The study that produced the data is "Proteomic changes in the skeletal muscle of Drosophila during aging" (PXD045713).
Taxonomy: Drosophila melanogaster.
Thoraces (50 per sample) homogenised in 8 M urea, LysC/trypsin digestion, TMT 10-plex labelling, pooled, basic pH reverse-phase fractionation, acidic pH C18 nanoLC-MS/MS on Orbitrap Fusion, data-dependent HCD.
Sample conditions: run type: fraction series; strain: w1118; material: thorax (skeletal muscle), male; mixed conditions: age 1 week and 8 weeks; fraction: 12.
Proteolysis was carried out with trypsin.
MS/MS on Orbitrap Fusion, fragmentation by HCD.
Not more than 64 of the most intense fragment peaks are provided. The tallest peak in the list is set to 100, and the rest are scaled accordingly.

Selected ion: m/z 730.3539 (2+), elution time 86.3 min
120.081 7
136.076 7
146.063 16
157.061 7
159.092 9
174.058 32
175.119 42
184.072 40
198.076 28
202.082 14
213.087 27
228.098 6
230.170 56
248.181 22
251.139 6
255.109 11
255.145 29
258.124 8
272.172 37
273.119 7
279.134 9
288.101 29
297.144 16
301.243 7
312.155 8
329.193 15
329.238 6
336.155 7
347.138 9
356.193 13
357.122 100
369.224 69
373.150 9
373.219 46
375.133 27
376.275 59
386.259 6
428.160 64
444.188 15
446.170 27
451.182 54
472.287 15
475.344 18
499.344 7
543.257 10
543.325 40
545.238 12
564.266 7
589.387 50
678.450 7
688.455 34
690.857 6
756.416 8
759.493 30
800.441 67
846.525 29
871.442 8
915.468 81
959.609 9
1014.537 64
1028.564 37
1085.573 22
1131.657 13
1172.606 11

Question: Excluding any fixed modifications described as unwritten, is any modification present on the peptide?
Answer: Yes. Modification entry: acetylation on the N-terminus.

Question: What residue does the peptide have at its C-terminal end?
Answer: That is arginine (R).

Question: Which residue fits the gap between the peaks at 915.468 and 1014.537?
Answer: The gap amounts to 99.069; the matching residue is valine (V) at residue mass 99.068.

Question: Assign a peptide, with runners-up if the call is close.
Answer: (ac)-MNSAVDAWAVTPR (confident, 99%)

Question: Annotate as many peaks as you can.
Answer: 146.063 = a1, 159.092 = imm W, 174.058 = b1, 175.119 = y1, 184.072 = internal-NS-H2O, 202.082 = internal-NS, 255.109 = internal-NSA-H2O, 255.145 = y2-NH3, 258.124 = internal-AW, 272.172 = y2, 273.119 = internal-NSA, 288.101 = b2, 347.138 = a3, 356.193 = y3-NH3, 357.122 = b3-H2O, 373.150 = internal-DAW, 373.219 = y3, 375.133 = b3, 428.160 = b4-H2O, 444.188 = internal-DAWA, 446.170 = b4, 472.287 = y4, 543.325 = y5, 545.238 = b5, 800.441 = y7, 915.468 = y8, 1014.537 = y9, 1085.573 = y10, 1172.606 = y11